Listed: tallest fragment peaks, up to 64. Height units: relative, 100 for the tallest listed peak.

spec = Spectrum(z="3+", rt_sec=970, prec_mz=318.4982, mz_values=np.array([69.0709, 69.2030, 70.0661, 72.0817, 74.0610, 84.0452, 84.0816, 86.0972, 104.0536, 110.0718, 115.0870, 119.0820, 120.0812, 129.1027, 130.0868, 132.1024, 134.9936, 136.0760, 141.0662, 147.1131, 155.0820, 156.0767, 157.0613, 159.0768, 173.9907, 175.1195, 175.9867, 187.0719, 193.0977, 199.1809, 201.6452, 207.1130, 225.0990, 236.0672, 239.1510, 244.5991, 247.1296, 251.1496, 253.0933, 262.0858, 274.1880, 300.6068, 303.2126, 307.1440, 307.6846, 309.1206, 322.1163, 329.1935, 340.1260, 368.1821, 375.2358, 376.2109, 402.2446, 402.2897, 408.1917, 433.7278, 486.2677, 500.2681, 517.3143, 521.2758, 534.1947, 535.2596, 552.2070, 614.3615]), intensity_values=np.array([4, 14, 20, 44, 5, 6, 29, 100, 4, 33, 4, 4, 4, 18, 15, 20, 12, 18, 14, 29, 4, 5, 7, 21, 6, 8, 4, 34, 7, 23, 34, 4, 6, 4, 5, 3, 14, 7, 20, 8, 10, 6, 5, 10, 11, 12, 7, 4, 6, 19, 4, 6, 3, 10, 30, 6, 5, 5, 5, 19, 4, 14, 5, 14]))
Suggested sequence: SDHPDVRK, 0.99
Mods: none
Formula: C39H64N14O14
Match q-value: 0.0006
Taxon: Mus musculus
Measured neutral mass: 952.473 Da
Order not shown by the fragments: none
Peak labels:
  70.07 immonium P
  72.08 immonium V
  74.06 y1²⁺
  84.08 immonium K-NH3
  110.07 immonium H
  129.10 y1-H2O
  130.09 y1-NH3
  147.11 y1
  201.65 y3²⁺
  303.21 y2
  307.68 y5²⁺
  322.12 b3-H2O
  340.13 b3
  376.21 y6²⁺
  402.29 y3
  433.73 y7²⁺
  517.31 y4
  534.19 b5-H2O
  552.21 b5
  614.36 y5

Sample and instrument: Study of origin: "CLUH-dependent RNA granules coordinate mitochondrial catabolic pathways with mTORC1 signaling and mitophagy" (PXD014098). The specimen is from Mus musculus. Recorded for this sample: material: primary hepatocytes; genotype: liver-specific Cluh knockout. Cleavage enzyme: trypsin. Recorded with HCD fragmentation (instrument: Q Exactive).